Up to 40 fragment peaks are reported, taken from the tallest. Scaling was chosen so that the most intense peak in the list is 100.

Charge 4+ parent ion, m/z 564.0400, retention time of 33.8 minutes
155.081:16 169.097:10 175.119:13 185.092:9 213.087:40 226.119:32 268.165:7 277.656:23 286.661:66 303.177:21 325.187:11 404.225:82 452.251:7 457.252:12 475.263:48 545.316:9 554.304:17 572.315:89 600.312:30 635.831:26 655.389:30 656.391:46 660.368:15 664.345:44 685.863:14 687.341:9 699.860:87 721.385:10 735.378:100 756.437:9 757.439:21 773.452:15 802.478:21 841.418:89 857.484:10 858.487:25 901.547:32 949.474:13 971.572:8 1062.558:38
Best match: SGTRFDTLALHAGAAPDPATGAR (confidence 0.99)
Mods: none
Elemental formula: C96H153N31O32
Theoretical neutral mass: 2252.1298 Da
Precursor error: +0.5 ppm
Intensity explained: 72%
Bonds covered: 13 of 22
Taxon: Cupriavidus necator
Observed mass: 2252.131 Da
Residues the ladder does not order: S1-A9, G21-A22
Labelled peaks:
169.097,int. AP
175.119,y(1)
185.092,int. PD-CO
213.087,int. PD
277.656,y(6)-H2O++
286.661,y(6)++
303.177,y(3)
404.225,y(4)
457.252,y(5)-H2O
475.263,y(5)
554.304,y(6)-H2O
572.315,y(6)
600.312,b(11)++
635.831,b(12)++
664.345,b(13)++
687.341,y(7)
699.860,b(14)++
735.378,b(15)++
841.418,b(17)++
949.474,b(9)
1062.558,b(10)

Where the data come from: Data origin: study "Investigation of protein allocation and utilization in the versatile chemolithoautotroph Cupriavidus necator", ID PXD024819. The sample under study is from Cupriavidus necator H16. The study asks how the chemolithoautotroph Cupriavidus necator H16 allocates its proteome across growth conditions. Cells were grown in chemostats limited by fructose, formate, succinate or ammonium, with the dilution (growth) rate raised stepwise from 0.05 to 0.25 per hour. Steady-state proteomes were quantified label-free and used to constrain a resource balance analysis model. Sample conditions: strain: H16 (DSM 428); genome: GCA_000009285.2; material: whole cells; setting: chemostat steady state; medium: minimal medium, ammonium limitation (fructose carbon source); dilution rate: 0.20 per hour. Digest: trypsin. Instrument: Q Exactive HF; fragmentation: HCD.